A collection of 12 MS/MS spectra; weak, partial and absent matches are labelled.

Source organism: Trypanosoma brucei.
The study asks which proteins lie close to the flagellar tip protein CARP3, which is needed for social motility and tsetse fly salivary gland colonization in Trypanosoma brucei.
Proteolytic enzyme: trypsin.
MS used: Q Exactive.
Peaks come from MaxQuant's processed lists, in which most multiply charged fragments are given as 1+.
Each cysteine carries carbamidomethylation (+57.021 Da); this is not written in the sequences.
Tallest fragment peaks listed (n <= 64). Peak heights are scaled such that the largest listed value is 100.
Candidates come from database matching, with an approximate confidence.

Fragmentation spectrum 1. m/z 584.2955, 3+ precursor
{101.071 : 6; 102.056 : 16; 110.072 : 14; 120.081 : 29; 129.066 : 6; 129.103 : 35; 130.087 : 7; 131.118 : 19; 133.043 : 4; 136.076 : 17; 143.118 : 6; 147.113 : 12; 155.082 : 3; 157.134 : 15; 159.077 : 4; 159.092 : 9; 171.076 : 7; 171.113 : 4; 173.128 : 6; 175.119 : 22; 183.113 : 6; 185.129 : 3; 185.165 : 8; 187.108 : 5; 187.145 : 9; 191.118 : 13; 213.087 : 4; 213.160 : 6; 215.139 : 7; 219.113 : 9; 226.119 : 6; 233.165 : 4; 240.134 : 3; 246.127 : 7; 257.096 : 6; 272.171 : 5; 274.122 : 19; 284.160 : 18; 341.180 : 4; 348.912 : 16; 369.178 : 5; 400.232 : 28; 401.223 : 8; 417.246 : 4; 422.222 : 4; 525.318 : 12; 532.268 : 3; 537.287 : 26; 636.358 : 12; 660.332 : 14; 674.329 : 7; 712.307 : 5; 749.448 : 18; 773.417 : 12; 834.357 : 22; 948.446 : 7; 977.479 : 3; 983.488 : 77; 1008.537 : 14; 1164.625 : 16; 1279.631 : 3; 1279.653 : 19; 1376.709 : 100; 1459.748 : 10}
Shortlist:
#1 LCTPN(+0.98)GVCVLVHPQR - 0.90
Mods: deamidation on N5
Elemental formula: C74H123N23O22S2
Theoretical neutral mass: 1749.8654 Da
Matched intensity: 39%
Measured neutral mass: 1749.865 Da
Residues whose order the peaks leave open: L1-C2, G6-V7, C8-V9, P13-Q14
Assignments: 101.071 is imm(Q), 110.072 is imm(H), 133.043 is imm(C(cam)), 175.119 is y1, 246.127 is a2, 274.122 is b2, 369.178 is int. PN(+0.98)GV, 400.232 is y3, 537.287 is y4, 636.358 is y5, 749.448 is y6, 1008.537 is y8, 1164.625 is y10, 1279.653 is y11, 1376.709 is y12, 1459.748 is y13-18

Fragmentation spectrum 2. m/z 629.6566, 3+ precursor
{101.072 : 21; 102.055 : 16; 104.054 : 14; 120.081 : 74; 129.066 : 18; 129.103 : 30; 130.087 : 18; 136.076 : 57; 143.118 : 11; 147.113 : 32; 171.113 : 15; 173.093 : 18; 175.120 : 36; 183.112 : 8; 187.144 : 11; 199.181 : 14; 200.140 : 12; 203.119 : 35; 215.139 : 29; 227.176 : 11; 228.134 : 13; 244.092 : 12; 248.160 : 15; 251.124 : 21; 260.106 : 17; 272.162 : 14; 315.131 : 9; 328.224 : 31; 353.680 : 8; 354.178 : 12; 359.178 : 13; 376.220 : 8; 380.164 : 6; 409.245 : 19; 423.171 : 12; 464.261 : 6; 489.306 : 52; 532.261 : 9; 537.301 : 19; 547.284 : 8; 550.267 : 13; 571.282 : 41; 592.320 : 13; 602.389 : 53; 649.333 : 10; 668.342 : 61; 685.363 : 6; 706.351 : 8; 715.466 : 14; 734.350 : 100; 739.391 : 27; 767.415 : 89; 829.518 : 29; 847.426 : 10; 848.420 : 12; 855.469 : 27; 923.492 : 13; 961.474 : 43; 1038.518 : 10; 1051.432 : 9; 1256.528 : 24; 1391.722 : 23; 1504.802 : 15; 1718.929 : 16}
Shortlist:
#1 FMTAVVAGADGVVMQYVK at M+1 - 0.99
Mods: none
Elemental formula: C85H136N20O24S2
Theoretical neutral mass: 1884.9478 Da
Matched intensity: 40%
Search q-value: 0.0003
Measured neutral mass: 1885.948 Da (M+1 peak)
Residues whose order the peaks leave open: F1-T3, A4-V5, A7-A9, G11-V12, Y16-V17
Assignments: 101.072 is imm(Q), 104.054 is imm(M), 120.081 is imm(F), 129.103 is y1-18, 130.087 is y1-17, 136.076 is imm(Y), 147.113 is y1, 228.134 is int. VAG, 244.092 is int. GAD, 251.124 is a2, 315.131 is int. AGAD, 380.164 is b3, 409.245 is y3, 423.171 is int. MQY, 532.261 is b5-18, 537.301 is y4, 550.267 is b5, 649.333 is b6, 668.342 is y5, 767.415 is y6, 848.420 is b9, 923.492 is y8, 1038.518 is y9

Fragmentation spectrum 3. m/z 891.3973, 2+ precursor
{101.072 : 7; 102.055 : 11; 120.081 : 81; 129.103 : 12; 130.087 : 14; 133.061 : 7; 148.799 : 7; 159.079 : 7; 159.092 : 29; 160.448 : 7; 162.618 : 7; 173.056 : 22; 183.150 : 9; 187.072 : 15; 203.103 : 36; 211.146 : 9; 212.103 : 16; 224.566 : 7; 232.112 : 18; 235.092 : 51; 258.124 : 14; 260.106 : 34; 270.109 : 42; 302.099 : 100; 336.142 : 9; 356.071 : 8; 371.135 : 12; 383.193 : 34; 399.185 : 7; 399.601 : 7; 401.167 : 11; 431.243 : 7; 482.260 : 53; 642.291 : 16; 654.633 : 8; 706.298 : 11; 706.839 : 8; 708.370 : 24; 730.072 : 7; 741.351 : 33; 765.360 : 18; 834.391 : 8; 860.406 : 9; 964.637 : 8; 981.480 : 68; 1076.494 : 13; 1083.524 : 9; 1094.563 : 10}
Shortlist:
#1 DGEVSFAPGDIVCVTTD - 0.50
Measured neutral mass: 1780.780 Da
Assignments: 102.055 is imm(E), 120.081 is imm(F), 173.056 is b2, 235.092 is y2, 270.109 is int. PGD, 302.099 is b3, 336.142 is y3, 383.193 is int. PGDI, 401.167 is b4, 482.260 is int. PGDIV, 642.291 is int. PGDIVC, 706.298 is b7, 1076.494 is y10

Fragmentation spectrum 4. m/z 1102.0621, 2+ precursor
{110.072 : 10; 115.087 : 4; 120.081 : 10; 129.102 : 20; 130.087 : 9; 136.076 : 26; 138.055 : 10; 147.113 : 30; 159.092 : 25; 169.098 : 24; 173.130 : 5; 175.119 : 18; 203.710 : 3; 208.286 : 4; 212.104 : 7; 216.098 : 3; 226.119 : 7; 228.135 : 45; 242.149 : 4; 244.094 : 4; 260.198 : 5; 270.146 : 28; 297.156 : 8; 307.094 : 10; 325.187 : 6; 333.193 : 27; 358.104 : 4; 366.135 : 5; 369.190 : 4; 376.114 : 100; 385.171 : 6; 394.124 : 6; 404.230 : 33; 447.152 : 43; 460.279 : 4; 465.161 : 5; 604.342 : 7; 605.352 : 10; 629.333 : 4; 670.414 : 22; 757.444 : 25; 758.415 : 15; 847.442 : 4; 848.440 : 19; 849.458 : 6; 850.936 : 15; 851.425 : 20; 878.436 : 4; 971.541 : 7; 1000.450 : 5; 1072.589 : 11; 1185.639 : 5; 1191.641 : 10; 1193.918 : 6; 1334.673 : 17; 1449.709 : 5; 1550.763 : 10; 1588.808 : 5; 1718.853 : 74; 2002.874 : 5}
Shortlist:
#1 LNLSWCDQLTDVSPLAELK at M+1 - 0.99
Mods: only the fixed ones
Elemental formula: C97H156N24O32S
Theoretical neutral mass: 2201.1038 Da
Matched intensity: 23%
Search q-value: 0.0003
Measured neutral mass: 2202.110 Da (M+1 peak)
Residues whose order the peaks leave open: L1-N2, L3-L9, D11-V12, P14-L15, A16-E17
Assignments: 129.102 is y1-18, 130.087 is y1-17, 147.113 is y1, 159.092 is imm(W), 228.135 is b2, 260.198 is y2, 460.279 is y4, 670.414 is y6, 757.444 is y7, 971.541 is y9, 1072.589 is y10

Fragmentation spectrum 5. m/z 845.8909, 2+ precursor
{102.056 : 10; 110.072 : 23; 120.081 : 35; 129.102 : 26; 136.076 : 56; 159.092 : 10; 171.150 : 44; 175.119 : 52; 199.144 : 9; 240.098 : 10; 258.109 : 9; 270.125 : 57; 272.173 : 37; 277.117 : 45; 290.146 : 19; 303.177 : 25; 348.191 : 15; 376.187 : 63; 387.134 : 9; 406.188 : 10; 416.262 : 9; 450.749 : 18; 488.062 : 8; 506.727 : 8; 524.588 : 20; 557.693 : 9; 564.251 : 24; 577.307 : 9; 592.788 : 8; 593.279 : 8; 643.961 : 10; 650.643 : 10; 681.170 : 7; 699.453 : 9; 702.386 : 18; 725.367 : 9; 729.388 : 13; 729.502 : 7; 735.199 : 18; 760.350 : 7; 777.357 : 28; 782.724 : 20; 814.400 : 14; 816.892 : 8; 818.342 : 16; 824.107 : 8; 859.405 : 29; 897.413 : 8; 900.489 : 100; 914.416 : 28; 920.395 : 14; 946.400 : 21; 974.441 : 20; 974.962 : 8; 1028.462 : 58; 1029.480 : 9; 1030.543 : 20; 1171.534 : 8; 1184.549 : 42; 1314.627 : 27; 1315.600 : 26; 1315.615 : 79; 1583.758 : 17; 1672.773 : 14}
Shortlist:
#1 (+27.99)-TFVMGVNHNNYNPR - 0.70
#2 T(+27.99)FVMGVNHNNYNPR - 0.20
The doubt is over which residue is modified.
Measured neutral mass: 1689.767 Da
Assignments, taking the likeliest candidate: 102.056 is a1, 110.072 is imm(H), 120.081 is imm(F), 136.076 is imm(Y), 175.119 is y1, 272.173 is y2, 277.117 is b2, 348.191 is a3, 376.187 is b3, 564.251 is b5, 592.788 is y10(2+), 777.357 is b7, 914.416 is b8, 1028.462 is b9, 1184.549 is y10, 1315.600 is y11

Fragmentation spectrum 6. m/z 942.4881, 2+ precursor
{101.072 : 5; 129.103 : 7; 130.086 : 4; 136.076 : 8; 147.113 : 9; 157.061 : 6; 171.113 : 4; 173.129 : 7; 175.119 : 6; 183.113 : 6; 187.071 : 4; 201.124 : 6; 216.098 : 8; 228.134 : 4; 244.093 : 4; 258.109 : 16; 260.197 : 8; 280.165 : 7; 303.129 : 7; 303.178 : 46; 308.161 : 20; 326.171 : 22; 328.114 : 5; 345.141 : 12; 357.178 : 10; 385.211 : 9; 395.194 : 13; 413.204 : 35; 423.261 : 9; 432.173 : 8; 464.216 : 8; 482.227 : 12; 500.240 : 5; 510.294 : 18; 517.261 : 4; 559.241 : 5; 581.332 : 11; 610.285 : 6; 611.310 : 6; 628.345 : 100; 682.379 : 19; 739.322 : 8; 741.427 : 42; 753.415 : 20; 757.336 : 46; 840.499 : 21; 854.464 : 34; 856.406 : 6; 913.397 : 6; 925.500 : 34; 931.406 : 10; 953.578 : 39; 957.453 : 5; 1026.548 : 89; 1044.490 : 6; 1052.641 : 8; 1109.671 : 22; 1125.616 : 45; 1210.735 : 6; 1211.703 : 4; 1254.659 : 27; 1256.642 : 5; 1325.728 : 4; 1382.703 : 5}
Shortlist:
#1 LGGESDDTGVLVIPLDQR - 0.99
Mods: none
Elemental formula: C80H134N22O30
Theoretical neutral mass: 1882.9636 Da
Matched intensity: 38%
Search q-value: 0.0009
Measured neutral mass: 1882.962 Da
Residues whose order the peaks leave open: L1-G2, S5-D6, P14-D16
Assignments: 101.072 is imm(Q), 171.113 is b2, 175.119 is y1, 228.134 is b3, 244.093 is int. GGE, 303.178 is y2, 326.171 is int. PLD, 357.178 is b4, 559.241 is b6, 611.310 is y5-17, 628.345 is y5, 741.427 is y6, 840.499 is y7, 913.397 is b10-18, 931.406 is b10, 953.578 is y8, 1044.490 is b11, 1052.641 is y9, 1109.671 is y10, 1210.735 is y11, 1256.642 is b13, 1325.728 is y12

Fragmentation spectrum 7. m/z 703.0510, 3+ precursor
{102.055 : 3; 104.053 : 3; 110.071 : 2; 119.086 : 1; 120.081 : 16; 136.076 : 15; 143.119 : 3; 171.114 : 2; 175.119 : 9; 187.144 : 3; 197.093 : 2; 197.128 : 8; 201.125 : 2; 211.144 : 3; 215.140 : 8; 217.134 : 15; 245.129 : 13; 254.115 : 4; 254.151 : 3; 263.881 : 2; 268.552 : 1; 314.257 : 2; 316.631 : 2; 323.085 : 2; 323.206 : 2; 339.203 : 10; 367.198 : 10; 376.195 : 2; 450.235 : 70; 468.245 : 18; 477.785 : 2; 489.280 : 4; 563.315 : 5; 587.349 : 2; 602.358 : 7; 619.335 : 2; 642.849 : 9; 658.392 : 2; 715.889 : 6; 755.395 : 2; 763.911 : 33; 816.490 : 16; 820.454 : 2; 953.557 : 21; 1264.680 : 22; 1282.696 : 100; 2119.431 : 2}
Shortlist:
#1 VN(-17.03)GLTLPFPTMHTILLSNR - 0.70
Measured neutral mass: 2106.131 Da
Assignments: 104.053 is imm(M), 110.071 is imm(H), 120.081 is imm(F), 143.119 is int. GL-28, 171.114 is int. GL, 175.119 is y1, 187.144 is int. LT-28, 197.093 is b2, 197.128 is int. LT-18, 201.125 is int. LS, 211.144 is int. LP, 215.140 is int. LT, 217.134 is int. PF-28, 245.129 is int. PF, 254.115 is b3, 339.203 is a4, 367.198 is b4, 376.195 is y3, 450.235 is b5-18, 468.245 is b5, 489.280 is y4, 563.315 is b6-18, 602.358 is y5, 755.395 is y13-17(2+), 763.911 is y13(2+), 816.490 is y7, 820.454 is y14(2+), 953.557 is y8, 1264.680 is y11-18, 1282.696 is y11

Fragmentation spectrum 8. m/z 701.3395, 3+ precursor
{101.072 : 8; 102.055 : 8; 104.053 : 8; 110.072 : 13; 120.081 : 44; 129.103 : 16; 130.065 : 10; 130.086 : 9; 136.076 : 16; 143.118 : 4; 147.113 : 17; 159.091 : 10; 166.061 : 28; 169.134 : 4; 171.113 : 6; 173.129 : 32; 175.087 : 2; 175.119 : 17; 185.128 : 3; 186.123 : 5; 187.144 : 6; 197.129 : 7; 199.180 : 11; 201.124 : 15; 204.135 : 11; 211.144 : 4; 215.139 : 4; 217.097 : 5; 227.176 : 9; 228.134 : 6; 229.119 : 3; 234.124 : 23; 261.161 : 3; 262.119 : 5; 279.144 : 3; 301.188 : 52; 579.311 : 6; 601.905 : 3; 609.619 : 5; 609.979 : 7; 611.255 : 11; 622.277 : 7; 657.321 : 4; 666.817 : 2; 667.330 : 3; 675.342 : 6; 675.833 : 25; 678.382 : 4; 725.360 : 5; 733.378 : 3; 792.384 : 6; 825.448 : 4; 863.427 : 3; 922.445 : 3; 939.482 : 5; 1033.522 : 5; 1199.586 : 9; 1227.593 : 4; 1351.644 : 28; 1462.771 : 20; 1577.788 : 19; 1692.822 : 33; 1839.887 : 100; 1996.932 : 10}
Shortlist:
#1 NFFDDIFSERGEEIVQR at M+1 - 0.40
Measured neutral mass: 2100.997 Da (M+1 peak)
Assignments: 101.072 is imm(Q), 102.055 is imm(E), 120.081 is imm(F), 175.119 is y1, 234.124 is a2, 262.119 is b2, 675.342 is y11(2+), 1462.771 is y12, 1577.788 is y13, 1692.822 is y14, 1839.887 is y15

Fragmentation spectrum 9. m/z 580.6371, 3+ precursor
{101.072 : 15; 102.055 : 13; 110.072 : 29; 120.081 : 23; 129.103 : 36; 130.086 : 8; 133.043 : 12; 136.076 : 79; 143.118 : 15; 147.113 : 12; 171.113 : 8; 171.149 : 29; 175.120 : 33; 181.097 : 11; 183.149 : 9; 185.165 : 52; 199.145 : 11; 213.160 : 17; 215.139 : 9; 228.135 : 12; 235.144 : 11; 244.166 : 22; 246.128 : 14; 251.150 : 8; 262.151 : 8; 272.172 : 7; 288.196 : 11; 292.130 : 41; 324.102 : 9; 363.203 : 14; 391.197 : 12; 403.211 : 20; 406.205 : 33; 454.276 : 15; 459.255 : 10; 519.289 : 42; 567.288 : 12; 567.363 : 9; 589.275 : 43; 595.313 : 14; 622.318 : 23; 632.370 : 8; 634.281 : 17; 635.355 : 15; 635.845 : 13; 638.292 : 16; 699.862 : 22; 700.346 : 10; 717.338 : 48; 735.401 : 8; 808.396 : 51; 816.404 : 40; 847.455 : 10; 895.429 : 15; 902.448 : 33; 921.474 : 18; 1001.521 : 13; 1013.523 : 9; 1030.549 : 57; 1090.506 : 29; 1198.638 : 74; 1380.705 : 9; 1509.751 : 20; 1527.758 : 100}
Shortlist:
#1 HLTNDGLGIVQGEPMR at M+3 - 0.90
Mods: none
Elemental formula: C73H121N23O24S
Theoretical neutral mass: 1735.8676 Da
Matched intensity: 24%
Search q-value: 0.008
Measured neutral mass: 1738.889 Da (M+3 peak)
Residues whose order the peaks leave open: H1-L2, T3-G6, L7-G8, G12-E13, P14-M15
Assignments: 101.072 is imm(Q), 102.055 is imm(E), 110.072 is imm(H), 175.120 is y1, 228.135 is int. GLG, 251.150 is b2, 403.211 is y3, 589.275 is y5, 638.292 is b6, 717.338 is y6, 808.396 is b8, 816.404 is y7, 921.474 is b9

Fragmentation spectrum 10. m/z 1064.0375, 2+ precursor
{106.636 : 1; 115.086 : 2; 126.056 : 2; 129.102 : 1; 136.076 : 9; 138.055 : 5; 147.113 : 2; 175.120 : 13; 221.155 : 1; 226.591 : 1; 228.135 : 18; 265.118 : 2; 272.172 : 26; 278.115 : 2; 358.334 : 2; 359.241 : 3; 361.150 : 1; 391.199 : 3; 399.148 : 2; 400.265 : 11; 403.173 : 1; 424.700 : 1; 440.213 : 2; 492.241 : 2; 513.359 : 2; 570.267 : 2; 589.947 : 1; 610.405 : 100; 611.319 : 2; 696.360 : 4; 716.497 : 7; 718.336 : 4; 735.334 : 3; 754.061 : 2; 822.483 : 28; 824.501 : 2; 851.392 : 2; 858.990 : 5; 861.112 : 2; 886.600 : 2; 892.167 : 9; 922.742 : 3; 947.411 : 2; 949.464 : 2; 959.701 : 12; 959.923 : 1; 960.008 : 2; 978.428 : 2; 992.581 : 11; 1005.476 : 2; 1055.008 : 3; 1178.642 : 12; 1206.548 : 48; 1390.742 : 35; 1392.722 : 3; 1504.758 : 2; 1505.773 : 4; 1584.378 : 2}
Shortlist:
#1 LNYTENPDGEGLPDPIKPR at M+2 - 0.99
Mods: none
Elemental formula: C93H145N25O32
Theoretical neutral mass: 2124.0487 Da
Matched intensity: 66%
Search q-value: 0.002
Measured neutral mass: 2126.060 Da (M+2 peak)
Residues whose order the peaks leave open: L1-N2, P7-D8, G9-E10, G11-L12, P13-D14
Assignments: 136.076 is imm(Y), 175.120 is y1, 228.135 is b2, 265.118 is int. YT, 272.172 is y2, 278.115 is int. NY, 391.199 is b3, 399.148 is int. PDGE, 400.265 is y3, 492.241 is b4, 513.359 is y4, 610.405 is y5, 735.334 is b6, 822.483 is y7, 947.411 is b8, 949.464 is y17(2+), 992.581 is y9, 1178.642 is y11, 1390.742 is y13, 1504.758 is y14, 1505.773 is y14 isotope

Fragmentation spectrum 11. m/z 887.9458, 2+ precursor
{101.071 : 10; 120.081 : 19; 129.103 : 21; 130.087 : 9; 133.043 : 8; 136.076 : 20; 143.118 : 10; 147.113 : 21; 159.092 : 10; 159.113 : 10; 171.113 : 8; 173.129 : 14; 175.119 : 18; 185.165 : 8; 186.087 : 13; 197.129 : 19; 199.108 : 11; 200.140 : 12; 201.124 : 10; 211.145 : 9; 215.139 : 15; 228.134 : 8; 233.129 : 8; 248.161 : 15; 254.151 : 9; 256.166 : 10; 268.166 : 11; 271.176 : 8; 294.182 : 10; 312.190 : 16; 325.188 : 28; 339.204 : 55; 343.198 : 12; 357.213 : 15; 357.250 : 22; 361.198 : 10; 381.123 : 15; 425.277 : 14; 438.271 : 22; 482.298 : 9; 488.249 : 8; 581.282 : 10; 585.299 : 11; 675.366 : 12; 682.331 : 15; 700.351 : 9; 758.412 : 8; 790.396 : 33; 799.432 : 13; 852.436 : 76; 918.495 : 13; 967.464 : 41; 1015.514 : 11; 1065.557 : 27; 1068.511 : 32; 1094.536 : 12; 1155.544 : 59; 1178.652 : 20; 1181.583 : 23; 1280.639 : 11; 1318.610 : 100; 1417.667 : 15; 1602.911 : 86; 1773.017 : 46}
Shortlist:
#1 AAITVYSTN(+0.98)GITGYWR at M+1 - 0.85
Mods: deamidation on N9
Elemental formula: C81H120N20O25
Theoretical neutral mass: 1772.8733 Da
Matched intensity: 46%
Measured neutral mass: 1773.877 Da (M+1 peak)
Residues whose order the peaks leave open: A1-I3, G10-I11, G13-Y14
Assignments: 136.076 is imm(Y), 143.118 is int. GI-28, 159.092 is imm(W), 171.113 is int. GI, 173.129 is int. TV-28, 175.119 is y1, 197.129 is int. IT-18, 201.124 is int. TV, 215.139 is int. IT, 256.166 is b3, 339.204 is b4-18, 357.213 is b4, 361.198 is y2, 438.271 is b5-18, 581.282 is y4, 682.331 is y5, 852.436 is y7, 967.464 is y8, 1068.511 is y9, 1155.544 is y10, 1318.610 is y11, 1417.667 is y12

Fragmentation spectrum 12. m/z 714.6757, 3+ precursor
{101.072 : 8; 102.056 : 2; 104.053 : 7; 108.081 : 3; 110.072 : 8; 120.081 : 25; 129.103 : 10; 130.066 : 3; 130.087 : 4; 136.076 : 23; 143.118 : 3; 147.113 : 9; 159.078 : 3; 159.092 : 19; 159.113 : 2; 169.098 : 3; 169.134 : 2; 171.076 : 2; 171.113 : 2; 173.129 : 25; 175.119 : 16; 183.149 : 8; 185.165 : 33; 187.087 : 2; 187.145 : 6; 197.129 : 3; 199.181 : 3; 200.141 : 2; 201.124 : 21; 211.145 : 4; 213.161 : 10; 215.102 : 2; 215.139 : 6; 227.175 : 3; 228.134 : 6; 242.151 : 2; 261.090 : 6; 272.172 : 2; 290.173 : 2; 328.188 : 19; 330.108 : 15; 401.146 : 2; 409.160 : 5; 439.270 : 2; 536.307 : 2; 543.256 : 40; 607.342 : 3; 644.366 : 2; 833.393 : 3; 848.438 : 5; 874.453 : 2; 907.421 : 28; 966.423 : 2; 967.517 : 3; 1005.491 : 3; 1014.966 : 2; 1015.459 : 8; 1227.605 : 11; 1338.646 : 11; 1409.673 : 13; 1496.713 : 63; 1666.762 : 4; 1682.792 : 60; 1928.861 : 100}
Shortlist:
#1 LVDMWSAGCVMGELFNRR at M+1 - 0.90
Mods: only the fixed ones
Elemental formula: C92H145N27O26S3
Theoretical neutral mass: 2140.0016 Da
Matched intensity: 59%
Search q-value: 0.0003
Measured neutral mass: 2141.005 Da (M+1 peak)
Residues whose order the peaks leave open: L1-V2, G8-R17
Assignments: 102.056 is imm(E), 104.053 is imm(M), 120.081 is imm(F), 159.078 is int. SA, 159.092 is imm(W), 175.119 is y1, 185.165 is a2, 213.161 is b2, 215.102 is int. VD, 328.188 is b3, 833.393 is y14-17(2+), 874.453 is y7-17, 907.421 is y15(2+), 1005.491 is y8-17, 1338.646 is y11, 1409.673 is y12, 1496.713 is y13, 1682.792 is y14, 1928.861 is y16